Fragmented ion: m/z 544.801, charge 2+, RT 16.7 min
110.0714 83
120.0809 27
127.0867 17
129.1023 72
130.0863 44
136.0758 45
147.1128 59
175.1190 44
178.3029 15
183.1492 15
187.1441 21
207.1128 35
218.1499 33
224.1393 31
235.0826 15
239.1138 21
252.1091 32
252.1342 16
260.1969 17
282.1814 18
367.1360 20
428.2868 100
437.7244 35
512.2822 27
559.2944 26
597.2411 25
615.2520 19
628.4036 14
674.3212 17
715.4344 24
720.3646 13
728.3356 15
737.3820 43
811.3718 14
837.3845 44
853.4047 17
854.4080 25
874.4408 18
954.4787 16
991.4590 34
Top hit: ASNTSSIPIAK (prob. 99%)
Molecular formula: C46H81N13O17; Share of listed intensity explained: 30%; Bond coverage: 5 of 10; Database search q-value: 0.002; Organism: Scylla paramamosain
Fragment annotation: y1 147.1128, y2 218.1499, y4 428.2868, y6 628.4036, y7 715.4344, y1-H2O 129.1023, y1-NH3 130.0863, int PIA 282.1814

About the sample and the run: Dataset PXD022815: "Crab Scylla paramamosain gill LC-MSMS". Species sampled: Scylla paramamosain. Protease: trypsin. Instrument: Orbitrap Fusion Lumos, HCD.